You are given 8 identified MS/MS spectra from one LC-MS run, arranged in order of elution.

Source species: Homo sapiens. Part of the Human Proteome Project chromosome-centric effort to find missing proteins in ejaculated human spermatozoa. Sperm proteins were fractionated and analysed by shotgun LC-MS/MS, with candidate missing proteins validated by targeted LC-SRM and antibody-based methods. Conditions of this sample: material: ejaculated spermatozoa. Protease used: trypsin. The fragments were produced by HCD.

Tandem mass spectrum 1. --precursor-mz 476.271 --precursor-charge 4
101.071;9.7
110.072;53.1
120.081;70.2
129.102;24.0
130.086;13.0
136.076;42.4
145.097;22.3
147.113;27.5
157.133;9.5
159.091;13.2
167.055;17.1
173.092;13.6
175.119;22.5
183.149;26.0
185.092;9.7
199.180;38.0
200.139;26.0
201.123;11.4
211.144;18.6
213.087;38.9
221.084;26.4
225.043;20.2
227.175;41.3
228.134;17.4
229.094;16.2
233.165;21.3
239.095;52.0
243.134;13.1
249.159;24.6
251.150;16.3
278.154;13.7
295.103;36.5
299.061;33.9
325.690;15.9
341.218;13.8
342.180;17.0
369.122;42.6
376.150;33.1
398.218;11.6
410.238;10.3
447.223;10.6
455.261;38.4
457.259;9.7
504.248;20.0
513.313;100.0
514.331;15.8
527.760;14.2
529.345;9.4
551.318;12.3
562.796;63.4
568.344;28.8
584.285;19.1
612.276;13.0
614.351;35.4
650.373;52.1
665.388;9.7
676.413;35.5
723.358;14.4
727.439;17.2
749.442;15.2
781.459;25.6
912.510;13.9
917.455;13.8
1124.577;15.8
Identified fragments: 175.119 -> y1 +R; 513.313 -> y4 +PQL; 650.373 -> y5 +H; 325.690 -> y5 2+; 749.442 -> y6 +V; 912.510 -> y7 +Y; 1124.577 -> y9 +PD; 562.796 -> y9 2+; 227.175 -> b2 +LL; 341.218 -> b3 +N; 455.261 -> b4 +N; 568.344 -> b5 +L; 551.318 -> b5-NH3; 199.180 -> a2; 342.180 -> int LNN; 376.150 -> int PDY; 612.276 -> int PDYVH; 101.071 -> immonium Q; 110.072 -> immonium H; 136.076 -> immonium Y
Best match: LLNNLPLPDYVHPQLR (99%)
PTMs: none
Monoisotopic mass: 1901.0523 Da
Bonds covered: 10 of 15

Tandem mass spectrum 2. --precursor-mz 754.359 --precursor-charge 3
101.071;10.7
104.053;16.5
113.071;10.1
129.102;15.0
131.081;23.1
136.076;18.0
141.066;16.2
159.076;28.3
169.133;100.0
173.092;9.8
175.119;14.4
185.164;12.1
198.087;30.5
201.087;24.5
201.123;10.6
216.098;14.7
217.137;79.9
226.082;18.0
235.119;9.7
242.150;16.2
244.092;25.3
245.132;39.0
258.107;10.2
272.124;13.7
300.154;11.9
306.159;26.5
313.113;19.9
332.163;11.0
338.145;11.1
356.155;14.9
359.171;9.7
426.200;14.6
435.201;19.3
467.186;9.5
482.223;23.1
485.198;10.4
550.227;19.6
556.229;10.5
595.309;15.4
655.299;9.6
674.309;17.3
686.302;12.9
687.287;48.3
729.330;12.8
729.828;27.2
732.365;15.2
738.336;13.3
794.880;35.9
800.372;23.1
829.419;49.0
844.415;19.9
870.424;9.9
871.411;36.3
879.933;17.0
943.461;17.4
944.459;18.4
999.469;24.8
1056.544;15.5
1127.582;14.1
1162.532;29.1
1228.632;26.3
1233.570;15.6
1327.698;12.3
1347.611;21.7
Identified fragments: 175.119 -> y1 +R; 306.159 -> y2 +M; 435.201 -> y3 +E; 550.227 -> y4 +N(deam); 687.287 -> y5 +H; 800.372 -> y6 +I; 871.411 -> y7 +A; 999.469 -> y8 +Q; 1162.532 -> y9 +Y; 1233.570 -> y10 +A; 1347.611 -> y11 +N; 674.309 -> y11 2+; 738.336 -> y12 2+ +Q; 794.880 -> y13 2+ +L; 844.415 -> y14 2+ +V; 879.933 -> y15 2+ +A; 944.459 -> y16 2+ +E; 159.076 -> b2 +GT; 216.098 -> b3 +G; 729.330 -> y12-H2O 2+; 729.828 -> y12-NH3 2+; 141.066 -> b2-H2O; 198.087 -> b3-H2O; 356.155 -> b5-H2O; 485.198 -> b6-H2O; 655.299 -> b8-H2O; 131.081 -> a2; 173.092 -> int AE-CO; 201.087 -> int AE; 242.150 -> int LQ; 272.124 -> int AEA; 300.154 -> int EAV; 101.071 -> immonium Q; 104.053 -> immonium M; 136.076 -> immonium Y
Best match: GTGSAEAVLQNAYQAIHN(deam)EMR (99%)
PTMs: deamidation on N18
Monoisotopic mass: 2260.0542 Da
Bonds covered: 18 of 20

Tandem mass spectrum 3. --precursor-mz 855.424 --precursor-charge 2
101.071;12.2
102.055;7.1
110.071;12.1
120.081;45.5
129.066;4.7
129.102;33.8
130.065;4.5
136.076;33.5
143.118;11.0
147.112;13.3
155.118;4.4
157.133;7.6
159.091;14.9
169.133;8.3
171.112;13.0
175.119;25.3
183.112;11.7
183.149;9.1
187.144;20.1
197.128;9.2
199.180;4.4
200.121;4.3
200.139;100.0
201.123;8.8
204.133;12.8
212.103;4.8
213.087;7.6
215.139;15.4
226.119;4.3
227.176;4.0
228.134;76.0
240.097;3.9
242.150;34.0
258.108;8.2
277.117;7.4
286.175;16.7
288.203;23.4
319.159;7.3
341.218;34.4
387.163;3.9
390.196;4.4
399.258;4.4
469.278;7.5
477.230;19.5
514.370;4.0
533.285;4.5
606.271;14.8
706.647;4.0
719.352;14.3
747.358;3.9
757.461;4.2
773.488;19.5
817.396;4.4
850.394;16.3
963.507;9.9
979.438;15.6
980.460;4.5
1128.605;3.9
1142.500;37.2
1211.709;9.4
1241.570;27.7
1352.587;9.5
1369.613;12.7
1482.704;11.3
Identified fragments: 147.112 -> y1 +K; 204.133 -> y2 +G; 319.159 -> y3 +D; 390.196 -> y4 +A; 477.230 -> y5 +S; 606.271 -> y6 +E; 719.352 -> y7 +L; 850.394 -> y8 +M; 979.438 -> y9 +E; 1142.500 -> y10 +Y; 1241.570 -> y11 +V; 1369.613 -> y12 +Q; 1482.704 -> y13 +I; 228.134 -> b2 +NI; 341.218 -> b3 +I; 469.278 -> b4 +Q; 129.102 -> y1-H2O; 1352.587 -> y12-NH3; 200.139 -> a2; 199.180 -> int II-CO; 227.176 -> int II; 242.150 -> int IQ; 101.071 -> immonium Q; 102.055 -> immonium E; 136.076 -> immonium Y
Best match: NIIQVYEMLESADGK (99%)
PTMs: none
Monoisotopic mass: 1708.8342 Da
Bonds covered: 13 of 14

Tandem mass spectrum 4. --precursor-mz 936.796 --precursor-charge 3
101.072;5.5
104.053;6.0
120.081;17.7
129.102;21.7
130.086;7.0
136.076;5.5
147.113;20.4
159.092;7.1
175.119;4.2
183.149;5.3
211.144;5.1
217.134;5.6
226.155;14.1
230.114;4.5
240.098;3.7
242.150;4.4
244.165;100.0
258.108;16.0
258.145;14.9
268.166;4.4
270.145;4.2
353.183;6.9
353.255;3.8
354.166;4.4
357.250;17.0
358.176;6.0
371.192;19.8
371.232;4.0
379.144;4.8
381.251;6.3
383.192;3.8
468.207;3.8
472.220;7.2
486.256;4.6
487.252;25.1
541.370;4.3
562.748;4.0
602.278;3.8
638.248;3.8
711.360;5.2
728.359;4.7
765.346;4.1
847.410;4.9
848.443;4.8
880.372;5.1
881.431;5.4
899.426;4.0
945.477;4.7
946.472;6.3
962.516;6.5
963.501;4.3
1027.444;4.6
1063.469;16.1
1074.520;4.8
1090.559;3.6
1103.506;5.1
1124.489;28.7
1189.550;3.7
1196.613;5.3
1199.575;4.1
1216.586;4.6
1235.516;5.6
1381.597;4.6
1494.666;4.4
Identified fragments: 147.113 -> y1 +K; 244.165 -> y2 +P; 357.250 -> y3 +I; 541.370 -> y5 +AL; 962.516 -> y8 +NC(cam)F; 1090.559 -> y9 +Q; 881.431 -> y16 2+; 258.108 -> b2 +QE; 371.192 -> b3 +L; 728.359 -> b6 +PPY; 899.426 -> b8 +NG; 1103.506 -> b10 +FG; 1216.586 -> b11 +L; 129.102 -> y1-H2O; 130.086 -> y1-NH3; 226.155 -> y2-H2O; 945.477 -> y8-NH3; 946.472 -> y17-NH3 2+; 240.098 -> b2-H2O; 353.183 -> b3-H2O; 354.166 -> b3-NH3; 1199.575 -> b11-NH3; 101.072 -> a1; 230.114 -> a2; 183.149 -> int LP-CO; 211.144 -> int LP; 358.176 -> int PPY; 379.144 -> int C(cam)FA; 472.220 -> int PPYN; 120.081 -> immonium F; 136.076 -> immonium Y
Best match: QELPPYNGFGLVEDSAQNC(cam)FALIPK picked at isotope +1 (90%)
PTMs: carbamidomethylation on C19
Monoisotopic mass: 2806.3636 Da
Bonds covered: 13 of 24

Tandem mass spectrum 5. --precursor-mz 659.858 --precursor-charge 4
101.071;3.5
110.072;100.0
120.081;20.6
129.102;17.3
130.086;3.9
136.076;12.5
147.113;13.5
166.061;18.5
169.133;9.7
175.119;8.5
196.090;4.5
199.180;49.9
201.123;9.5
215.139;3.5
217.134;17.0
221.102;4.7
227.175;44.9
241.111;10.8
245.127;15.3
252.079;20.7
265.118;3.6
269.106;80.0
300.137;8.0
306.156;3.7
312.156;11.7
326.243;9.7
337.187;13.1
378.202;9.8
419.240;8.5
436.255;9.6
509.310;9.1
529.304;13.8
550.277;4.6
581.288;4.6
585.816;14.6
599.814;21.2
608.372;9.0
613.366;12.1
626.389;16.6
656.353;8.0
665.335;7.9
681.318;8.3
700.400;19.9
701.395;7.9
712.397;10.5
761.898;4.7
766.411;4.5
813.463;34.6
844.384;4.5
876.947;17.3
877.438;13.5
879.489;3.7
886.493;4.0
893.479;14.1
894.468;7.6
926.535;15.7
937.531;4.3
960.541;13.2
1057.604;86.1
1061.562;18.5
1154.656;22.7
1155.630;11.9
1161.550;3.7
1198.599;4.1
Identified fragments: 175.119 -> y1 +R; 613.366 -> y5; 700.400 -> y6 +S; 960.541 -> y8 +FL; 1057.604 -> y9 +P; 529.304 -> y9 2+; 269.106 -> b2 +MH; 681.318 -> b6; 581.288 -> b10 2+; 665.335 -> b12 2+ +PA; 241.111 -> a2; 300.137 -> int PMA; 306.156 -> int PAH; 419.240 -> int LPAH; 550.277 -> int PMALH; 110.072 -> immonium H; 120.081 -> immonium F
Best match: MHPMALHMVLPAHLPFLSPEVLR (90%)
PTMs: none
Monoisotopic mass: 2635.3953 Da
Bonds covered: 9 of 22

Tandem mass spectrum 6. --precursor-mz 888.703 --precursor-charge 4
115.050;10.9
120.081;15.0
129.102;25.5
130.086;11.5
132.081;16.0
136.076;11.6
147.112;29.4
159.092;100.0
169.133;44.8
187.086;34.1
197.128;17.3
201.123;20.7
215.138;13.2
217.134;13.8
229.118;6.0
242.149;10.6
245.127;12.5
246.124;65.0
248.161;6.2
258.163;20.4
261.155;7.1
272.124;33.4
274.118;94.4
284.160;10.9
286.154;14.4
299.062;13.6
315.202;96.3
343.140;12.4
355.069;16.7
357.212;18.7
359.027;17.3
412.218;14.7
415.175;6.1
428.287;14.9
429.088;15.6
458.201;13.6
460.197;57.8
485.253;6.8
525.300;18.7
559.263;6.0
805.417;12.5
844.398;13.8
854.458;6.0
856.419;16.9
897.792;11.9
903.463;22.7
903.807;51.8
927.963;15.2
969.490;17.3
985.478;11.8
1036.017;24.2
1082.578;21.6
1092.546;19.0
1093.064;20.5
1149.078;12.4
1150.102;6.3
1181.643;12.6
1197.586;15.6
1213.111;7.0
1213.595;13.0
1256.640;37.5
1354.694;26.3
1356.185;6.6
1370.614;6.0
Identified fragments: 147.112 -> y1 +K; 315.202 -> y3 +PA; 428.287 -> y4 +I; 927.963 -> y16 2+; 985.478 -> y17 2+ +D; 1036.017 -> y18 2+ +T; 1092.546 -> y19 2+ +L; 1149.078 -> y20 2+ +L; 1213.111 -> y22 2+ +GA; 1256.640 -> y23 2+ +S; 1354.694 -> y25 2+ +PV; 903.463 -> y25 3+; 274.118 -> b2 +SW; 460.197 -> b3 +W; 559.263 -> b4 +V; 844.398 -> b7 +GDI; 129.102 -> y1-H2O; 130.086 -> y1-NH3; 201.123 -> y2-NH3; 246.124 -> a2; 169.133 -> int PV-CO; 197.128 -> int PV; 215.138 -> int LT; 229.118 -> int DI; 242.149 -> int GAL; 272.124 -> int VGD; 284.160 -> int PVS; 286.154 -> int WV; 412.218 -> int PVSGA; 458.201 -> int WVGD; 525.300 -> int PVSGAL; 159.092 -> immonium W
Best match: SWWVGDIPVSGALLTDWSDDTMKELHLAIPAK (90%)
PTMs: none
Monoisotopic mass: 3550.7806 Da
Bonds covered: 14 of 31

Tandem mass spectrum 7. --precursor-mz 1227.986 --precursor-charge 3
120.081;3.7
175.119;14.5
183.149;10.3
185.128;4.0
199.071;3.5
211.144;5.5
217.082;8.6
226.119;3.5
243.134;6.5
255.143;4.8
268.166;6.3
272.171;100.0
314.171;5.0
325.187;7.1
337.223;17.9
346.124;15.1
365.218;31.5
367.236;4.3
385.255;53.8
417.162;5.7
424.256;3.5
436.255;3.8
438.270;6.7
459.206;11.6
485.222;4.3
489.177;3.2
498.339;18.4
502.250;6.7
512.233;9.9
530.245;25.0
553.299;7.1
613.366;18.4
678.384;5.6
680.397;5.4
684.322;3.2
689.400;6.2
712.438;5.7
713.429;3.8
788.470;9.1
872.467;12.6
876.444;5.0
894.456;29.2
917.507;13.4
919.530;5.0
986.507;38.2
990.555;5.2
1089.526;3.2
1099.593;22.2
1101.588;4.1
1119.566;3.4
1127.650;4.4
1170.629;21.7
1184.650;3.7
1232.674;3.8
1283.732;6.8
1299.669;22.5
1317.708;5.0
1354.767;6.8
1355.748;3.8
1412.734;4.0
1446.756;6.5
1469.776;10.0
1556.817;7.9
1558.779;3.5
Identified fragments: 175.119 -> y1 +R; 272.171 -> y2 +P; 385.255 -> y3 +L; 498.339 -> y4 +L; 613.366 -> y5 +D; 712.438 -> y6 +V; 872.467 -> y7 +C(cam); 986.507 -> y8 +N; 1099.593 -> y9 +I; 1170.629 -> y10 +A; 1299.669 -> y11 +E; 1469.776 -> y13 +GI; 1556.817 -> y14 +S; 217.082 -> b2 +SE; 346.124 -> b3 +E; 459.206 -> b4 +L; 530.245 -> b5 +A; 684.322 -> b7 +PG; 894.456 -> b9 +PI; 1119.566 -> b11 +PQ; 1317.708 -> b13 +VV; 1446.756 -> b14 +E; 255.143 -> y2-NH3; 199.071 -> b2-H2O; 512.233 -> b5-H2O; 876.444 -> b9-H2O; 502.250 -> a5; 183.149 -> int PI-CO; 185.128 -> int LA; 211.144 -> int PI; 226.119 -> int PQ; 243.134 -> int EL; 268.166 -> int GPI; 314.171 -> int ELA; 325.187 -> int PQV; 365.218 -> int PGPI; 367.236 -> int PIGV; 424.256 -> int PQVV; 436.255 -> int PIPQ; 438.270 -> int IPQV; 489.177 -> int NC(cam)VD; 553.299 -> int PQVVE
Best match: SEELAPGPIPQVVEPIGVALESGIEAINC(cam)VDLLPR (99%)
PTMs: carbamidomethylation on C29
Monoisotopic mass: 3680.9335 Da
Bonds covered: 22 of 34

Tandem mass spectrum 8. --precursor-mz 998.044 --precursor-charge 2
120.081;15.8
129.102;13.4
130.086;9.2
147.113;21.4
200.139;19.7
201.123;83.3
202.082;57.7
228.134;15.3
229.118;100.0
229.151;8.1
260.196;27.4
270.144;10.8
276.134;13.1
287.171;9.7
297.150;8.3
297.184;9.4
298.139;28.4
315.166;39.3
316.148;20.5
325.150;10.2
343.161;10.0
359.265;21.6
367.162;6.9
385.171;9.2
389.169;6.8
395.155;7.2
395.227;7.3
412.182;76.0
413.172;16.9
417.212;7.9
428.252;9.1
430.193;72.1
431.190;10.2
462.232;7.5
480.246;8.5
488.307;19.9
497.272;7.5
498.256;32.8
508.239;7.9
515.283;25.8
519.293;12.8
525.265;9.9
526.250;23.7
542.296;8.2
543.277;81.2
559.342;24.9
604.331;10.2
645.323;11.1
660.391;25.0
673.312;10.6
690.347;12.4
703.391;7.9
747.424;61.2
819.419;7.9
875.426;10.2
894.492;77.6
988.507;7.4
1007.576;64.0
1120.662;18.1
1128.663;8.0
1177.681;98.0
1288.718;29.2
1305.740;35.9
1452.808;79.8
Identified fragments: 147.113 -> y1 +K; 260.196 -> y2 +L; 359.265 -> y3 +V; 488.307 -> y4 +E; 559.342 -> y5 +A; 660.391 -> y6 +T; 747.424 -> y7 +S; 894.492 -> y8 +F; 1007.576 -> y9 +L; 1120.662 -> y10 +L; 1177.681 -> y11 +G; 1305.740 -> y12 +Q; 1452.808 -> y13 +F; 229.118 -> b2 +DL; 316.148 -> b3 +S; 430.193 -> b4 +N; 543.277 -> b5 +I; 690.347 -> b6 +F; 875.426 -> b8 +QG; 988.507 -> b9 +L; 129.102 -> y1-H2O; 130.086 -> y1-NH3; 1288.718 -> y12-NH3; 298.139 -> b3-H2O; 412.182 -> b4-H2O; 525.265 -> b5-H2O; 526.250 -> b5-NH3; 673.312 -> b6-NH3; 201.123 -> a2; 515.283 -> a5; 200.139 -> int NI-CO; 202.082 -> int SN; 228.134 -> int NI; 276.134 -> int FQ; 315.166 -> int LSN; 389.169 -> int STAE; 428.252 -> int LSNI; 462.232 -> int SNIF; 120.081 -> immonium F
Best match: DLSNIFQGLLFSTAEVLK (99%)
PTMs: none
Monoisotopic mass: 1994.0724 Da
Bonds covered: 16 of 17